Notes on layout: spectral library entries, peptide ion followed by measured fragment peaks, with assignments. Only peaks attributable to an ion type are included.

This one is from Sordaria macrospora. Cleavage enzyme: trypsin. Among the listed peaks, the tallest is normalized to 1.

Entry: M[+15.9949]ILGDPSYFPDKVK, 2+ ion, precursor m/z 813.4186
120.0809,0.107 imm(F)
129.1026,0.122 y1-18
147.1130,0.045 y1
197.1287,0.066 b2-64
233.1316,0.573 a2
244.1289,0.083 DK internal
261.1269,0.289 b2
286.1394,0.046 LGD internal
310.2125,0.068 b3-64
341.1822,0.068 PDK internal
374.2110,0.266 b3
374.2736,0.055 y3
440.2498,0.055 PDKV internal
540.7889,0.081 y9^2
546.2598,0.098 b5
586.3558,0.291 y5
683.3567,0.060 y12^2
733.4242,0.094 y6
781.4149,0.090 precursor-64^2
1080.5723,1.000 y9
1195.6084,0.106 y10
1252.6172,0.290 y11
1365.7031,0.273 y12
Confidence: 0.99

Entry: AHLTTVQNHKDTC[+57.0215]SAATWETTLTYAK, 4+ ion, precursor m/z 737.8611
209.1031,1.000 b2
218.1495,0.120 y2
260.1400,0.103 TW-28 internal
288.1344,0.116 TW internal
316.1298,0.068 WE internal
322.1866,0.401 b3
381.2142,0.197 y3
423.2344,0.083 b4
482.2618,0.318 y4
605.3368,0.068 b6-18
696.3922,0.219 y6
797.4401,0.813 y7
908.4673,0.257 y8-18
926.4828,0.957 y8
1095.5305,0.150 y9-17
1112.5599,0.397 y9
1213.6097,0.204 y10
1735.8149,0.280 b16
1836.8669,0.310 b17
Confidence: 0.99

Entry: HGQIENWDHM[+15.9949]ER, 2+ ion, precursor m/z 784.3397
167.0931,0.098 a2
175.1191,0.135 y1
186.0875,0.108 GQ internal
195.0876,0.590 b2
304.1607,0.084 y2
305.1348,0.270 b3-18
306.1185,0.115 b3-17
323.1459,0.287 b3
408.2345,0.130 a4
436.2303,0.211 b4
524.2581,0.440 y4-64
565.2682,0.122 b5
588.2559,0.393 y4
639.2812,0.089 y5-64
679.3168,0.095 b6
703.2841,0.095 y5
715.8067,0.149 y11^2
752.3395,1.000 precursor-64^2
775.3287,0.098 precursor-18^2
775.8164,0.122 precursor-17^2
889.3552,0.119 y6
939.4056,0.216 y7-64
980.4238,0.353 b8
1003.4070,0.137 y7
1068.4475,0.369 y8-64
1132.4508,0.248 y8
1181.5275,0.306 y9-64
1245.5284,0.221 y9
1309.5887,0.226 y10-64
1366.6136,0.370 y11-64
1373.5840,0.118 y10
1430.6013,0.173 y11
Confidence: 0.99

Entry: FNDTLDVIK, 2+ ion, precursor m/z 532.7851
84.0810,0.072 imm(K-17)
86.0967,0.503 imm(L/I)
120.0807,1.000 imm(F)
129.1020,0.133 y1-18
130.0863,0.053 y1-17
147.1127,0.152 y1
245.0920,0.071 b2-17
260.1963,0.062 y2
262.1172,0.083 b2
445.1921,0.057 DTLD internal
474.2874,0.057 y4
587.3759,0.077 y5
688.4266,0.068 y6
803.4484,0.141 y7
917.4893,0.111 y8
Confidence: 0.99

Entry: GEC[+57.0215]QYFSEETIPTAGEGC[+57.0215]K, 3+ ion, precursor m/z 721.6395
171.1123,0.030 PT-28 internal
187.0716,0.032 b2
199.1073,0.027 PT internal
217.0806,0.018 SE internal
289.0965,0.054 C[+57.0215]Q internal
307.1450,0.013 y2
346.1250,0.018 SEE internal
347.1002,0.033 b3
364.1669,0.075 y3
452.1602,0.019 C[+57.0215]QY internal
456.2079,0.017 PTAGE internal
475.1639,0.025 b4
493.2034,0.029 y4
550.2281,0.096 y5
621.2708,0.132 y6
638.2268,0.053 b5
768.2648,0.012 b6-17
785.2922,0.041 b6
801.3573,0.054 y8-18
802.3484,0.023 y8-17
819.3649,1.000 y8
932.4432,0.024 y9
1001.3607,0.024 b8
1213.4241,0.028 b10-18
1214.4507,0.047 b10-17
Confidence: 0.99